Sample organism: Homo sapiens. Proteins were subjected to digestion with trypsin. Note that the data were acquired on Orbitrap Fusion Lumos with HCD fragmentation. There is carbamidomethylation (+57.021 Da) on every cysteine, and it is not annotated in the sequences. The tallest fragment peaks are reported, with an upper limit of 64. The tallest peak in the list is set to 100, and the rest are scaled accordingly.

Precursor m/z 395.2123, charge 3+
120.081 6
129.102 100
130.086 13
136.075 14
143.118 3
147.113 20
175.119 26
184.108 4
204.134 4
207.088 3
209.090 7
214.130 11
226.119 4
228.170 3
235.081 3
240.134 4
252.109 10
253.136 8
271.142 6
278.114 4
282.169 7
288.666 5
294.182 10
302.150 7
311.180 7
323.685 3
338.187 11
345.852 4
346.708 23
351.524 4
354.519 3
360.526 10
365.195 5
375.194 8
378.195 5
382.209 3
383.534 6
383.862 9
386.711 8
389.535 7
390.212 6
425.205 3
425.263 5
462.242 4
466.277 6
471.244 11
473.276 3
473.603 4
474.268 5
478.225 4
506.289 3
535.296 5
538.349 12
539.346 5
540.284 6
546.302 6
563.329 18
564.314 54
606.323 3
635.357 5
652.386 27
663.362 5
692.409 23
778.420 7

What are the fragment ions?
immonium Y	136.075
y1+	175.119
b2-NH3+	226.119
y4++	282.169
b5-H2O++	302.150
y5-H2O++	323.685
y2+	338.187
precursor-NH3+++	389.535
y7-H2O++	462.242
y3+	466.277
y7++	471.244
y8++	535.296
y4-NH3+	546.302
y4+	563.329
y6+	778.420

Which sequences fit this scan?
NKYNTPKYR, 99%

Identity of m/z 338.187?
Ion: y2+. m/z: 338.187. Corresponds to the last 2 residues (YR), charge 1+.

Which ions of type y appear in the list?
y1, y2, y3, y4, y6, y7 and y8.

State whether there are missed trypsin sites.
Cleavage was missed after K2 and K7, for a total of 2.